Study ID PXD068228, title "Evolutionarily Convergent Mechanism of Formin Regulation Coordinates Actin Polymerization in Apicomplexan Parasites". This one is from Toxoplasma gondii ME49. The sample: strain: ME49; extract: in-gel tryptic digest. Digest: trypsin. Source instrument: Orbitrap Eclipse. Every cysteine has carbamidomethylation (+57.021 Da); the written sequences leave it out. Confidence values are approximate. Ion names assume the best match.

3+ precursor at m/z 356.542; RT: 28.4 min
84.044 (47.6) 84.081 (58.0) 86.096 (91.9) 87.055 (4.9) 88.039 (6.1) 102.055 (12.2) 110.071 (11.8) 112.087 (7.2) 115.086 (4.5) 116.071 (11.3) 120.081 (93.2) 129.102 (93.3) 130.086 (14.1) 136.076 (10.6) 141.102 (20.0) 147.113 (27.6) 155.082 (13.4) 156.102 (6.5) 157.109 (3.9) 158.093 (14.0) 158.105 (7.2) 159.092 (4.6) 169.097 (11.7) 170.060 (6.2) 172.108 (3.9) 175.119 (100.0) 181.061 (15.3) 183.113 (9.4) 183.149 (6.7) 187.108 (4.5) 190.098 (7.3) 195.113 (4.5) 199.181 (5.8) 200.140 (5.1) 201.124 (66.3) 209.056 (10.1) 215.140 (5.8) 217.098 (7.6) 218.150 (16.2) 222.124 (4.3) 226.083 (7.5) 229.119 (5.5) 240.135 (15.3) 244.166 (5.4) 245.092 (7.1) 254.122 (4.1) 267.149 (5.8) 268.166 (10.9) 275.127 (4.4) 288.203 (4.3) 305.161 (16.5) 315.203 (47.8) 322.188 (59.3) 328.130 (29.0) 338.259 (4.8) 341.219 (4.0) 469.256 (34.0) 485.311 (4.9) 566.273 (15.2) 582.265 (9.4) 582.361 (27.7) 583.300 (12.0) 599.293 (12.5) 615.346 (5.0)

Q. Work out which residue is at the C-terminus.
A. Lysine [K].

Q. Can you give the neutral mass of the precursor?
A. It is 1066.604 Da, since (m/z − 1.00728) × 3 gives that value.

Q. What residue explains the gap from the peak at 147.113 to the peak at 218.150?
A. A residue mass of 71.037, that of alanine (A), matches the observed gap of 71.037.

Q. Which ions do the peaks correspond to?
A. y1-H2O 129.102, imm L/I 86.096, a2 201.124, imm K-NH3 84.081, y3 315.203, imm E-H2O 84.044, y6 582.361, y1 147.113, y2 218.150, y1-NH3 130.086, imm E 102.055, internal-PGL 268.166, y3++ 158.105, a1 88.039, b2 229.119, y2-H2O 200.140, y5 485.311

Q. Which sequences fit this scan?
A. DLEKPGLPAK
Certainty: 0.99